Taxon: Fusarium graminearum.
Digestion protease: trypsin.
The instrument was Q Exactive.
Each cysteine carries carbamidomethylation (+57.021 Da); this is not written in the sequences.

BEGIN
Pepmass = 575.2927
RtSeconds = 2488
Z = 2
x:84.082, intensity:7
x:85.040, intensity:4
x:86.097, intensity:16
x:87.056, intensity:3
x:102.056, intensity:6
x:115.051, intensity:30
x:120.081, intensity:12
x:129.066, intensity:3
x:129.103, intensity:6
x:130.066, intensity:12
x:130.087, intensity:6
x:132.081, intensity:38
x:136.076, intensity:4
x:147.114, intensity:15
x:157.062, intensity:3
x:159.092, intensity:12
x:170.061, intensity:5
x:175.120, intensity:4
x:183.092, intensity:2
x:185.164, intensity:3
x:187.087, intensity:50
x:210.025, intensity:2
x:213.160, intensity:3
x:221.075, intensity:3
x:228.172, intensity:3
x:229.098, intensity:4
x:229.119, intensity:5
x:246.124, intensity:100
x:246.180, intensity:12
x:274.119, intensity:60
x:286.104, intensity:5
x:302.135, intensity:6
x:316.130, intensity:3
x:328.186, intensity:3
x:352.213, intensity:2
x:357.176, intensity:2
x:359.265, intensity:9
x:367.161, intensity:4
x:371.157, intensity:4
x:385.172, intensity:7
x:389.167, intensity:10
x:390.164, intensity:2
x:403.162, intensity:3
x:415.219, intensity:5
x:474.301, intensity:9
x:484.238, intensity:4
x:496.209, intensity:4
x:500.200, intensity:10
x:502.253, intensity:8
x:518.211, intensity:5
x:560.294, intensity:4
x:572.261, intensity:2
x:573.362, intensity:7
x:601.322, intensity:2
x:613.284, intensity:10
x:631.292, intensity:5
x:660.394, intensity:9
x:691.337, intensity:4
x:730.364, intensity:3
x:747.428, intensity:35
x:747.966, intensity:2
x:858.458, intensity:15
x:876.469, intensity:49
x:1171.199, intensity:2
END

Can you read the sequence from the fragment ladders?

The precursor has m/z 575.2927 and charge 2+, which gives a neutral mass of 1148.571 Da.

The y series is read from the C-terminus and starts from water plus a proton (19.018):
y1 147.114: +128.096 = K
y2 246.180: +99.066 = V
y3 359.265: +113.085 = L/I
y5 573.362: +214.097 = a mass that would fit D + V
y6 660.394: +87.032 = S
y7 747.428: +87.034 = S
y8 876.469: +129.041 = E
Taking the last y ion from MH+ leaves 273.11 = a mass that would fit C(+57.02) + L/I, or S + W

Series: b; read from: N-terminus; start: a proton (1.007):
b2 274.119: +273.112 = a mass that would fit C(+57.02) + L/I, or S + W
b3 403.162: +129.043 = E

Reading, N- to C-terminus: <gap 273.112>ESS<gap 214.097>LVK (unresolved stretches are given as masses). Any L could be I.

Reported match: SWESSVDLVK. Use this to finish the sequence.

Gap 273.112 -> SW (273.111)
Gap 214.097 -> VD (214.095)
Calculated mass 1148.571 Da; observed 1148.571 Da.

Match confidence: 0.99
Identified fragments:
147.114: y1
246.180: y2
359.265: y3
573.362: y5
660.394: y6
747.428: y7
876.469: y8
274.119: b2
403.162: b3
129.103: y1-H2O
130.087: y1-NH3
228.172: y2-H2O
858.458: y8-H2O
246.124: a2
185.164: int LV-CO
213.160: int LV
229.119: int DL
302.135: int SVD
316.130: int WE
328.186: int VDL
389.167: int SSVD
415.219: int SVDL
84.082: immonium K-NH3
86.097: immonium L/I
102.056: immonium E
159.092: immonium W